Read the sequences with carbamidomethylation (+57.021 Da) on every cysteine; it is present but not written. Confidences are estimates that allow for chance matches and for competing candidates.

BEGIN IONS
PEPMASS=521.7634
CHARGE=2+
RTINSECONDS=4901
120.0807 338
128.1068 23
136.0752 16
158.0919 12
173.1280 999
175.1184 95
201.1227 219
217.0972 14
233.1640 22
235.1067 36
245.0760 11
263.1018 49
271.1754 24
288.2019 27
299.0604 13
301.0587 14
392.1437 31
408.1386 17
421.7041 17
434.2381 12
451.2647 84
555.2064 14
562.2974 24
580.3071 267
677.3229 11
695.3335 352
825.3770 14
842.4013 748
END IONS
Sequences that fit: {"SLFDEYLR": "near certain"}
Precursor mass error: -0.8 ppm
Bond coverage: 6 of 7
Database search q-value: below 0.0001
Protein: Uncharacterized protein (AXG93_399s1250, A0A176WL04)
Residues: 904-911
Protein's organism: Marchantia polymorpha
Precursor neutral mass: 1041.512 Da
Stretches of unproven order: S1-L2
Fragment matches: 175.1184 y1, 288.2019 y2, 451.2647 y3, 580.3071 y4, 695.3335 y5, 842.4013 y6, 421.7041 y6(2+), 201.1227 b2, 158.0919 y1-NH3, 271.1754 y2-NH3, 434.2381 y3-NH3, 562.2974 y4-H2O, 677.3229 y5-H2O, 825.3770 y6-NH3, 173.1280 a2, 235.1067 internal FD-CO, 245.0760 internal DE, 263.1018 internal FD, 392.1437 internal FDE, 408.1386 internal DEY, 555.2064 internal FDEY, 120.0807 immonium F, 136.0752 immonium Y

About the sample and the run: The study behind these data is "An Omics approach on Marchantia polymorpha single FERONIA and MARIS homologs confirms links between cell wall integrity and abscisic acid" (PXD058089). Taxonomy: Marchantia polymorpha. Recorded for this sample: run type: fraction series; material: thallus with rhizoids; pooled conditions: Tak-1, Tak-2, Mpfer-1, Mpmri-1; extract: strong cation exchange fractionation; fraction: SCX fraction 8. The digesting enzyme was trypsin. Fragment spectra were generated by HCD and measured on Q Exactive Plus.